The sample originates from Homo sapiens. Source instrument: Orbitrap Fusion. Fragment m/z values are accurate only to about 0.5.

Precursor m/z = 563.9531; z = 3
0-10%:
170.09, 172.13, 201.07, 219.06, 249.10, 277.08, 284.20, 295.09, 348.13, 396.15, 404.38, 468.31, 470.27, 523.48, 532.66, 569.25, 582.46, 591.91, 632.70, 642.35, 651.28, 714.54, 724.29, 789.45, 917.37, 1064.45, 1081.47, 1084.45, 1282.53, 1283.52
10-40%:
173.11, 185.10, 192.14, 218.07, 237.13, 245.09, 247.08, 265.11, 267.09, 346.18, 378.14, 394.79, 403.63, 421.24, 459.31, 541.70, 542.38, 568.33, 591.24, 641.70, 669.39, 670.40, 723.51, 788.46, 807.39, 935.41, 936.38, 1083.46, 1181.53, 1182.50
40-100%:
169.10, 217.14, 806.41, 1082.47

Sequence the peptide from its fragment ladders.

Precursor m/z = 563.9531, charge = 3+, neutral mass = 1688.837 Da.

From a start of water plus a proton (19.018), the y ions read from the C-terminal end:
y ion 185.10: +166.08 = an unread stretch
y ion 284.20: +99.10 = V
y ion 421.24: +137.04 = H
y ion 568.33: +147.09 = F
y ion 669.39: +101.06 = T
y ion 806.41: +137.02 = H
y ion 935.41: +129.00 = E
y ion 1082.47: +147.06 = F
y ion 1181.53: +99.06 = V
y ion 1282.53: +101.00 = T
Between the last y ion and the whole peptide (MH+): 407.31 = an unread stretch

That gives <407.31>TVFEHTFHV<166.08>; these steps do not settle the rest.

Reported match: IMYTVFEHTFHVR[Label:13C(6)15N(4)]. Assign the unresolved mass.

- IMY: calculated 407.188, observed 407.31
- R[Label:13C(6)15N(4)]: calculated 166.109, observed 166.08
Its calculated mass is 1688.837 Da, and the precursor gives 1688.837.

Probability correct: 99%
Peak labels: y1 = 185.10; y2 = 284.20; y3 = 421.24; y4 = 568.33; y5 = 669.39; y6 = 806.41; y6++ = 403.63; y7 = 935.41; y7++ = 468.31; y8 = 1082.47; y8++ = 541.70; y9 = 1181.53; y9++ = 591.24; y10 = 1282.53; y10++ = 641.70; y11++ = 723.51; b2 = 245.09; b6++ = 378.14; y2-NH3 = 267.09; y5-H2O = 651.28; y7-H2O++ = 459.31; y8-H2O = 1064.45; y8-H2O++ = 532.66; y9-H2O++ = 582.46; y10-H2O++ = 632.70; y11-H2O++ = 714.54; a2 = 217.14; y6-H2O++ or y9+++ = 394.79; y4 isotope = 569.25; y5 isotope = 670.40; y6 isotope = 807.39; y7 isotope = 936.38; y8 isotope = 1083.46; y9 isotope = 1182.50; y10 isotope = 1283.52